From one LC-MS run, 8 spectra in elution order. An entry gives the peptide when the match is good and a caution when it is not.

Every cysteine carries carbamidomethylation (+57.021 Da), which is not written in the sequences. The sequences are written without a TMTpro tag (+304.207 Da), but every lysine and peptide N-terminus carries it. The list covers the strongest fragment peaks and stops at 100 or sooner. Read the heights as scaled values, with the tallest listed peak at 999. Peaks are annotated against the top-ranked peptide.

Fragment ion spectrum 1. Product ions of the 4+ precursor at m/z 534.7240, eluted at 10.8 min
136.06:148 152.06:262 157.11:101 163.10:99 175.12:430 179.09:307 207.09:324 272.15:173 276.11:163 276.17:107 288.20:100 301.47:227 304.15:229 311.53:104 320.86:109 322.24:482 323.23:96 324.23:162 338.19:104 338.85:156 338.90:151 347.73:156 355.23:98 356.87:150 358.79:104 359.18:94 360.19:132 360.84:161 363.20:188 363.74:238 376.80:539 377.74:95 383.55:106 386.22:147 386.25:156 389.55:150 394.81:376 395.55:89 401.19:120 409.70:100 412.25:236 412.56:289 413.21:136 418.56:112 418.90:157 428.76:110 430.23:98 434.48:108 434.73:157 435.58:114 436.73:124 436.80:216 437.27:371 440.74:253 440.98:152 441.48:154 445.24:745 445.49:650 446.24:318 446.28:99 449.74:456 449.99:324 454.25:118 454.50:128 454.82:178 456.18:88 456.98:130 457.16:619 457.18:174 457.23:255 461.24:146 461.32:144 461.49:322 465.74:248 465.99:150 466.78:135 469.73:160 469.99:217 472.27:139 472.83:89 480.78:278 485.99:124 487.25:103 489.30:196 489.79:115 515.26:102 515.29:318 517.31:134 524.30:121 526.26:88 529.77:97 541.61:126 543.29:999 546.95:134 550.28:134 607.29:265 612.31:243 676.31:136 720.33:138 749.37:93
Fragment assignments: 175.12 is y1 | 276.17 is y2 | 363.20 is y3 | 607.29 is y5 | 304.15 is y5(2+) | 456.18 is y7(2+) | 461.32 is b1 | 377.74 is b3(2+) | 461.24 is b4(2+) | 529.77 is b5(2+) | 157.11 is y1-H2O | 446.24 is y4-CH4SO | 543.29 is y5-CH4SO | 272.15 is y5-CH4SO(2+) | 676.31 is y6-H3PO4 | 412.25 is b4-H3PO4(2+) | 480.78 is b5-H3PO4(2+)
Best hit: RRHS(ph)HS(ph)HS(ph)PM(ox)STR - 85% / RRHS(ph)HS(ph)HS(ph)P(ox)MSTR - 5%
The fragments leave the site open.
Calculated monoisotopic mass: 2134.8607 Da; Mass error: +2.9 ppm; Share of listed intensity explained: 20%; Cleavages seen: 9 of 12; Stretches of unproven order: R2-H3, H7-S8, P9-M10

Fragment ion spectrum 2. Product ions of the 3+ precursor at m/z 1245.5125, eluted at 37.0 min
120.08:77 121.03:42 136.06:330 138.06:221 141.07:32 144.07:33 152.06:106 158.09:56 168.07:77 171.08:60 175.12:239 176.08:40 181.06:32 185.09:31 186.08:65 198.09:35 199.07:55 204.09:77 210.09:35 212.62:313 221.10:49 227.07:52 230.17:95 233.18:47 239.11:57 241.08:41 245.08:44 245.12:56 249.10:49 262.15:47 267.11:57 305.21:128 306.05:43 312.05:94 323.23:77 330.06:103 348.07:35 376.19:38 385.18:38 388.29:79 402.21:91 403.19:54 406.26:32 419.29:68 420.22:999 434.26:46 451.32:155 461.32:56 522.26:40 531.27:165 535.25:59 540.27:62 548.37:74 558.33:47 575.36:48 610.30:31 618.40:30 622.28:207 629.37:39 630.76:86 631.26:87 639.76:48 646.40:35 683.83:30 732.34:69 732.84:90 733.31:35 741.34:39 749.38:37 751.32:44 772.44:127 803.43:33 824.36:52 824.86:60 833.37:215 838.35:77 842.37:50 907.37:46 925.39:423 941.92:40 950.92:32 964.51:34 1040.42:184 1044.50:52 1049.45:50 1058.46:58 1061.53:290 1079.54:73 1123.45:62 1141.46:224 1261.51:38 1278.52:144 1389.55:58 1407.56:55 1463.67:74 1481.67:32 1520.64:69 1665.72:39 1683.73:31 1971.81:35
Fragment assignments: 175.12 is y1 | 262.15 is y2 | 420.22 is y4 | 535.25 is y5 | 622.28 is y6 | 751.32 is y7 | 838.35 is y8 | 925.39 is y9 | 1040.42 is y10 | 1141.46 is y11 | 1278.52 is y12 | 639.76 is y12(2+) | 1407.56 is y13 | 1520.64 is y14 | 461.32 is b1 | 575.36 is b2 | 646.40 is b3 | 964.51 is b7 | 1079.54 is b8 | 540.27 is b8(2+) | 683.83 is b11(2+) | 1481.67 is b12 | 741.34 is b12(2+) | 1683.73 is b14 | 842.37 is b14(2+) | 158.09 is y1-NH3 | 245.12 is y2-NH3 | 402.21 is y4-H2O | 403.19 is y4-NH3 | 733.31 is y7-H2O | 907.37 is y9-H2O | 1123.45 is y11-H2O | 630.76 is y12-H2O(2+) | 1389.55 is y13-H2O | 558.33 is b2-NH3 | 629.37 is b3-NH3 | 772.44 is b5-H2O | 1061.53 is b8-H2O | 531.27 is b8-H2O(2+) | 610.30 is b10-H2O(2+) | 1463.67 is b12-H2O | 732.34 is b12-H2O(2+) | 1665.72 is b14-H2O | 833.37 is b14-H2O(2+) | 1058.46 is b18-H3PO4(2+) | 618.40 is a3 | 221.10 is int(HT-H2O) | 227.07 is int(ED-H2O) | 239.11 is int(HT) | 245.08 is int(ED) | 249.10 is int(EH-H2O) | 267.11 is int(EH) | 120.08 is imm. F | 305.21 is cleaved tag | 631.26 is y12-H2O(2+)+i | 732.84 is b12-H2O(2+)+i
Best hit: RNAGSSSDGTEDSDFS(ph)TDLEHTDSSESDGTSR picked at isotope +1 - 35% / RNAGSSSDGTEDS(ph)DFSTDLEHTDSSESDGTSR picked at isotope +1 - 25% / RNAGSSSDGTEDSDFST(ph)DLEHTDSSESDGTSR picked at isotope +1 - 20% / RNAGSSSDGT(ph)EDSDFSTDLEHTDSSESDGTSR picked at isotope +1 - 10%
The fragments leave the site open.

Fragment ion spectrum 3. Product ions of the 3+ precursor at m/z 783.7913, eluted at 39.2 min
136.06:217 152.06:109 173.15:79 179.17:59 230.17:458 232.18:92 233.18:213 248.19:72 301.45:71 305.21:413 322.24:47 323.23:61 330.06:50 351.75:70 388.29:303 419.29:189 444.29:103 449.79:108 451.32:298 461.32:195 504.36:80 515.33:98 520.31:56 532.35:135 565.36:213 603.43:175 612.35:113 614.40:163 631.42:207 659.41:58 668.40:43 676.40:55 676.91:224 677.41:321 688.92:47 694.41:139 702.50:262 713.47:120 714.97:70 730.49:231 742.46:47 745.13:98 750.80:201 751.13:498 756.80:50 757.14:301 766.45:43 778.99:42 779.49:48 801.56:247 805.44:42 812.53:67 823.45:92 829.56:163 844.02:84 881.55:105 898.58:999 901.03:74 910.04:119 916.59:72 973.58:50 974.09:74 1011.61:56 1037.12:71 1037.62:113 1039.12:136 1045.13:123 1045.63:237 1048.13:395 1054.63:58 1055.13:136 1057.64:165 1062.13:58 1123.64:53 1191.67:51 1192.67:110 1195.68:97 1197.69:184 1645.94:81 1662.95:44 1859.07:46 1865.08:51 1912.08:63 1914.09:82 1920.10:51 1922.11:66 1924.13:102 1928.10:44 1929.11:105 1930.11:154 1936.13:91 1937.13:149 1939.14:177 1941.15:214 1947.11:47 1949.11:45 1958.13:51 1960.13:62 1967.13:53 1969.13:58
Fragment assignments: 451.32 is y1 | 565.36 is y2 | 694.41 is y3 | 823.45 is y4 | 676.91 is y6(2+) | 461.32 is b1 | 532.35 is b2 | 631.42 is b3 | 730.49 is b4 | 829.56 is b5 | 676.40 is y3-H2O | 805.44 is y4-H2O | 515.33 is b2-NH3 | 614.40 is b3-NH3 | 713.47 is b4-NH3 | 812.53 is b5-NH3 | 898.58 is b6-H3PO4 | 449.79 is b6-H3PO4(2+) | 778.99 is b9-H3PO4(2+) | 504.36 is a2 | 603.43 is a3 | 702.50 is a4 | 801.56 is a5 | 750.80 is parent-H3PO4(3+) | 659.41 is int(PKE) | 305.21 is cleaved tag | 677.41 is y6(2+)+i | 751.13 is parent-H3PO4(3+)+i | 779.49 is b9-H3PO4(2+)+i
Best hit: RAVVVS(ph)PKEENK picked at isotope +1 - 99%
Calculated monoisotopic mass: 2347.3446 Da; Share of listed intensity explained: 44%; Cleavages seen: 10 of 11; Stretches of unproven order: P7-K8

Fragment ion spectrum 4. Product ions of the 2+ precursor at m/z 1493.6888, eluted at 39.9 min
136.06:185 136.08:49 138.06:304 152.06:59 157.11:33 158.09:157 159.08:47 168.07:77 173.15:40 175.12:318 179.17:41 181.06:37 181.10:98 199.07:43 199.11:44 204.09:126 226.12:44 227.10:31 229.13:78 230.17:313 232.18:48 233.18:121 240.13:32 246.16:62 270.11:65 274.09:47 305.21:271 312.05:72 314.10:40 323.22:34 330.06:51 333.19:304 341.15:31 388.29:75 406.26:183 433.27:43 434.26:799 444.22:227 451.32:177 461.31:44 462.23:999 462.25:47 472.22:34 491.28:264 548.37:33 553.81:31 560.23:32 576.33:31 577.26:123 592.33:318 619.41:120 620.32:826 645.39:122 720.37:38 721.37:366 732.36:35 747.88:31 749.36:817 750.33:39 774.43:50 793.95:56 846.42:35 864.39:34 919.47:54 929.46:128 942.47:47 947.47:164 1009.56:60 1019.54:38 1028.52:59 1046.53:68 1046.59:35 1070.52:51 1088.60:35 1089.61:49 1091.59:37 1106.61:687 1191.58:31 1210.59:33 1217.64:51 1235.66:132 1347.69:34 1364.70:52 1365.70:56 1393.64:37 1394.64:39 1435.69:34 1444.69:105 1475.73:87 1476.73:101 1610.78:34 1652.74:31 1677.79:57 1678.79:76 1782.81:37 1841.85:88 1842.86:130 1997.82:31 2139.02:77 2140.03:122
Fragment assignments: 175.12 is y1 | 246.16 is y2 | 434.26 is b1 | 491.28 is b2 | 620.32 is b3 | 749.36 is b4 | 846.42 is b5 | 947.47 is b6 | 1046.53 is b7 | 157.11 is y1-H2O | 158.09 is y1-NH3 | 229.13 is y2-NH3 | 1475.73 is y10-H3PO4 | 1677.79 is y12-H3PO4 | 929.46 is b6-H2O | 1028.52 is b7-H2O | 1191.58 is b8-H2O | 1393.64 is b10-H2O | 406.26 is a1 | 592.33 is a3 | 721.37 is a4 | 919.47 is a6 | 645.39 is int(PKD) | 774.43 is int(EPKD) | 136.08 is imm. Y | 305.21 is cleaved tag | 1394.64 is b10-H2O+i | 1476.73 is y10-H3PO4+i | 1678.79 is y12-H3PO4+i
Best hit: EGEEPTVYSDDEEPKDET(ph)AR picked at isotope +2 - 75% / EGEEPTVYS(ph)DDEEPKDETAR picked at isotope +2 - 20%
The fragments leave the site open.

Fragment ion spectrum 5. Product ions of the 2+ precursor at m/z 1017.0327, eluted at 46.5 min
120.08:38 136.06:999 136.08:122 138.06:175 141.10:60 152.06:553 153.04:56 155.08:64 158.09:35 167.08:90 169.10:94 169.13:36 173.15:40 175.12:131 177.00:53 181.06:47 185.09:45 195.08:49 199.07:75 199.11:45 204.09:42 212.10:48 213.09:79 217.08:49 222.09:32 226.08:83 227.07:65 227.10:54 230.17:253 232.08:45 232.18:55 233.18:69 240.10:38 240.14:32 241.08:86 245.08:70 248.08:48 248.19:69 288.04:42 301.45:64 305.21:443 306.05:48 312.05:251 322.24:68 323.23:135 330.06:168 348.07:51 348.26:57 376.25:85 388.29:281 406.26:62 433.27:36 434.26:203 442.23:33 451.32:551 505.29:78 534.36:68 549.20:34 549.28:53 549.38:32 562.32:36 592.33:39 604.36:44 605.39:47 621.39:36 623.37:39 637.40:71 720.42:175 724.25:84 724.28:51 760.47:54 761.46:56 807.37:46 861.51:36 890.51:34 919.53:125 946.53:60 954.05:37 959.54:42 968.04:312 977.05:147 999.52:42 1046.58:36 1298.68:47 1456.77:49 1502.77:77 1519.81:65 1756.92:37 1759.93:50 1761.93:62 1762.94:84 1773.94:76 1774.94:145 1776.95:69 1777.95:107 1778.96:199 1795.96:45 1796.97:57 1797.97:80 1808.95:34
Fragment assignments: 451.32 is y1 | 637.40 is y2 | 919.53 is y5 | 434.26 is b1 | 505.29 is b2 | 604.36 is b3 | 760.47 is b4 | 946.53 is b6 | 592.33 is b9-H3PO4(2+) | 406.26 is a1 | 305.21 is cleaved tag | 761.46 is b4+i
Best hit: EAVREGS(ph)PANWK picked at isotope +1 - 90%
Calculated monoisotopic mass: 2031.0436 Da; Share of listed intensity explained: 18%; Cleavages seen: 8 of 11; Stretches of unproven order: E5-G6, P8-N10

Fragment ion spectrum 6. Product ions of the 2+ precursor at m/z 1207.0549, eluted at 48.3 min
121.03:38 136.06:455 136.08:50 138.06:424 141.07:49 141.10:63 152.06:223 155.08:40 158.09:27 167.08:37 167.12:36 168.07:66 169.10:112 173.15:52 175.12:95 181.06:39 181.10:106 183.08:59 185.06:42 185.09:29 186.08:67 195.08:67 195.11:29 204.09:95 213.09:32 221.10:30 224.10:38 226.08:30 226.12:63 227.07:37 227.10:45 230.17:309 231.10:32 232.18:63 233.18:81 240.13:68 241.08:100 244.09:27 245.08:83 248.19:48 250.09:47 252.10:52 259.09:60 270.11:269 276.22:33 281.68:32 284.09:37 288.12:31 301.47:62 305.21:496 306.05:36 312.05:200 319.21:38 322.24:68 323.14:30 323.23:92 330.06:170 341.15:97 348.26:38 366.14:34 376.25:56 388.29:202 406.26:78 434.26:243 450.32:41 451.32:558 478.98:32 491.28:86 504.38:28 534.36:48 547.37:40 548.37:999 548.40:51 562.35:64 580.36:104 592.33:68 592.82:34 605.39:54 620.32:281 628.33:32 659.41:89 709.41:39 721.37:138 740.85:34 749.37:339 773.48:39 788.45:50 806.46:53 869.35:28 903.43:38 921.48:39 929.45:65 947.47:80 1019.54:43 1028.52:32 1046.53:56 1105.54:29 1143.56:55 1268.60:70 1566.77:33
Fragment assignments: 451.32 is y1 | 548.37 is y2 | 806.46 is y4 | 921.48 is y5 | 434.26 is b1 | 491.28 is b2 | 620.32 is b3 | 749.37 is b4 | 947.47 is b6 | 1046.53 is b7 | 659.41 is y3-H2O | 788.45 is y4-H2O | 1105.54 is y7-H3PO4 | 1268.60 is y8-H3PO4 | 929.45 is b6-H2O | 1028.52 is b7-H2O | 406.26 is a1 | 592.33 is a3 | 721.37 is a4 | 136.08 is imm. Y | 305.21 is cleaved tag
Best hit: EGEEPTVYS(ph)DDEEPK picked at isotope +1 - 95%
Calculated monoisotopic mass: 2411.0914 Da; Share of listed intensity explained: 40%; Cleavages seen: 10 of 14; Stretches of unproven order: P5-T6, Y8-D10

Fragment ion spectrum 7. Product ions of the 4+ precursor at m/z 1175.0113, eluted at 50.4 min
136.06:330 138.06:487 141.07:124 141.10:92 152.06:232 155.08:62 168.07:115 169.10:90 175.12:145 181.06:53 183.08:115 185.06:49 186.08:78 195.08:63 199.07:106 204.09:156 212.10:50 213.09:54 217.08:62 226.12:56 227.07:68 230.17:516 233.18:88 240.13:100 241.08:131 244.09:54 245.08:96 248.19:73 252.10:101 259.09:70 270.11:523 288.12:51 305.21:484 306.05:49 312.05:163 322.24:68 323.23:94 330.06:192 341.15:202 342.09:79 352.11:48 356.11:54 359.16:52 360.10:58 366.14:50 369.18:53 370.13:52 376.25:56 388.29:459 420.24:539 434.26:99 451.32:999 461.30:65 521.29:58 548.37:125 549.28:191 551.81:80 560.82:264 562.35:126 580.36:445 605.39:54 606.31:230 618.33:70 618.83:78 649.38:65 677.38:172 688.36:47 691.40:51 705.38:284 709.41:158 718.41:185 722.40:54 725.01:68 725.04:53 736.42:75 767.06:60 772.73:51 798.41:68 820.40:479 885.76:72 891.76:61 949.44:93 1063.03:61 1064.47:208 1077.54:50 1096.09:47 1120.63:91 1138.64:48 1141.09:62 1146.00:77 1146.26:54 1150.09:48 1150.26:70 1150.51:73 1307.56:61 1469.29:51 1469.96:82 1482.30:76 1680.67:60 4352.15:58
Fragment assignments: 451.32 is y1 | 580.36 is y2 | 420.24 is b1 | 549.28 is b2 | 606.31 is b3 | 705.38 is b4 | 820.40 is b5 | 949.44 is b6 | 1064.47 is b7 | 1307.56 is b9 | 1680.67 is b12 | 562.35 is y2-H2O | 649.38 is y3-H3PO4 | 736.42 is y4-H3PO4 | 1120.63 is y7-H3PO4 | 560.82 is y7-H3PO4(2+) | 618.33 is y8-H3PO4(2+) | 521.29 is a2 | 677.38 is a4 | 342.09 is int(DED-H2O) | 360.10 is int(DED) | 691.40 is int(KEE) | 305.21 is cleaved tag | 618.83 is y8-H3PO4(2+)+i
Best hit: DEGVDEDNEEEDEDMEDKEENEEDREVSS(ph)EK picked at isotope +2 - 80% / DEGVDEDNEEEDEDMEDKEENEEDREVS(ph)SEK picked at isotope +2 - 15%
The fragments leave the site open.

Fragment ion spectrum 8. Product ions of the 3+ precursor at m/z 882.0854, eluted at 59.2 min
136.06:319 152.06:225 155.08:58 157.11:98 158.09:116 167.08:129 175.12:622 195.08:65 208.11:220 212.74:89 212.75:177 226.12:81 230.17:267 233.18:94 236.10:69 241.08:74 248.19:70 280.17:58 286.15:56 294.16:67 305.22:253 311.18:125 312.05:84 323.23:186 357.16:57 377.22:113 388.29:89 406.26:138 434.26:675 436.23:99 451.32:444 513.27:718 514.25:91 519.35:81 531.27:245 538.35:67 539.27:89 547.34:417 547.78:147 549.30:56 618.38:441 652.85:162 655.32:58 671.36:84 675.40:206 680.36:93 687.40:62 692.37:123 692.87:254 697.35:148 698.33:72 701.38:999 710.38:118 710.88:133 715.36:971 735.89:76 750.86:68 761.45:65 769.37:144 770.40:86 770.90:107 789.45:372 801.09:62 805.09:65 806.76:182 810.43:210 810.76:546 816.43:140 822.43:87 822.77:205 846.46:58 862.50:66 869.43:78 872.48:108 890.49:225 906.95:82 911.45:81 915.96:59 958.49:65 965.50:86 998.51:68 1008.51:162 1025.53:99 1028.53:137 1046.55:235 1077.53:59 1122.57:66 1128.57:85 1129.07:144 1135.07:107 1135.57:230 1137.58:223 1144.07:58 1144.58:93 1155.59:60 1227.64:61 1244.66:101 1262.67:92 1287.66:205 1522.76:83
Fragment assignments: 175.12 is y1 | 531.27 is y4 | 715.36 is y6 | 436.23 is y7(2+) | 1025.53 is y9 | 513.27 is y9(2+) | 434.26 is b1 | 547.34 is b2 | 618.38 is b3 | 675.40 is b4 | 789.45 is b5 | 890.49 is b6 | 157.11 is y1-H2O | 158.09 is y1-NH3 | 286.15 is y2-NH3 | 514.25 is y4-NH3 | 697.35 is y6-H2O | 698.33 is y6-NH3 | 911.45 is y8-NH3 | 1008.51 is y9-NH3 | 547.78 is y10-H3PO4(2+) | 652.85 is y12-H3PO4(2+) | 701.38 is y13-H3PO4(2+) | 872.48 is b6-H2O | 1046.55 is b8-H3PO4 | 915.96 is b15-H3PO4(2+) | 406.26 is a1 | 519.35 is a2 | 761.45 is a5 | 862.50 is a6 | 155.08 is int(PG) | 311.18 is int(PGR) | 357.16 is int(PMQ) | 305.22 is cleaved tag
Best hit: ELAGNTSS(ph)PPLS(ph)PGRPSPMQR picked at isotope +1 - 80% / ELAGNTS(ph)SPPLS(ph)PGRPSPMQR picked at isotope +1 - 15%
The fragments leave the site open.

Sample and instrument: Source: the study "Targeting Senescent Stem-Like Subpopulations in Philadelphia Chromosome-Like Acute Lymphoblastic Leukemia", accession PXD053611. Source species: Mus musculus. Conditions of this sample: run type: fraction series; material: leukemia cells from xenograft; health: CRLF2-rearranged Ph-like B-cell acute lymphoblastic leukemia; treatment: ruxolitinib in vivo; extract: TiO2 phosphopeptide enrichment; mixed channels: ruxolitinib 0, 3, 7, 28, 56 days in two xenograft models; fraction: 3. Cleaved with trypsin. The instrument was Q Exactive HF, and the fragmentation method was HCD.